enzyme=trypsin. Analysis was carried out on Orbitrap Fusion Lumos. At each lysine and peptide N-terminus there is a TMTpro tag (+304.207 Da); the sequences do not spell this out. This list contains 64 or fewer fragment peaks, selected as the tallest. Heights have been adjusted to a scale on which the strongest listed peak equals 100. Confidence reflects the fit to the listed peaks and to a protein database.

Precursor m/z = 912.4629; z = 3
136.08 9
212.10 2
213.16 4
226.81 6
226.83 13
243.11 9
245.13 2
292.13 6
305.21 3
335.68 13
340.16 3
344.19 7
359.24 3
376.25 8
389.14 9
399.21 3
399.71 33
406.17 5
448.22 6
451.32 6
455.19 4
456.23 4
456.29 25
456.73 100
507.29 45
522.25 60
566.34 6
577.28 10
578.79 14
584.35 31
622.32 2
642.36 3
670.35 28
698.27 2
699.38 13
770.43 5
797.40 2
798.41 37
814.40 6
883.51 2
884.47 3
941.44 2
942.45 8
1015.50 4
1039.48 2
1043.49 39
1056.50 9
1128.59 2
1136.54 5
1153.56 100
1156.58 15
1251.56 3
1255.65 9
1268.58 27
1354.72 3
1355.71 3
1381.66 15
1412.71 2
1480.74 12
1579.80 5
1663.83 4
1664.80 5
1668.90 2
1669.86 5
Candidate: AMYQNMLVVIDPNQDDQPALR
Probability: 99%
Chemical formula: C112[13C]7H192N30[15N]2O37S2; Calculated mass: 2734.3743 Da; Matched intensity: 62%; Observed mass: 2734.367 Da
Fragment annotation:
y10: 1153.56
b2: 507.29
b6: 1043.49
b4: 798.41
y5: 584.35
b3: 670.35
y11: 1268.58
y4: 456.29
y12: 1381.66
b7: 1156.58
y6: 699.38
y13: 1480.74
y10^2+: 577.28
imm Y: 136.08
internal QN: 243.11
b8: 1255.65
y9: 1056.50
b1: 376.25
y8: 942.45
internal YQ: 292.13
y7: 814.40
y14: 1579.80
internal YQN: 406.17
y10-17: 1136.54
internal DPNQ: 455.19
internal LV: 213.16
a6: 1015.50
b9 isotope: 1355.71
b9: 1354.72
y3: 359.24
whole tag: 305.21
internal PNQ: 340.16
y11-17: 1251.56
a3: 642.36
internal PNQDDQ: 698.27
internal PN: 212.10
internal ML: 245.13
a7: 1128.59
y9-17: 1039.48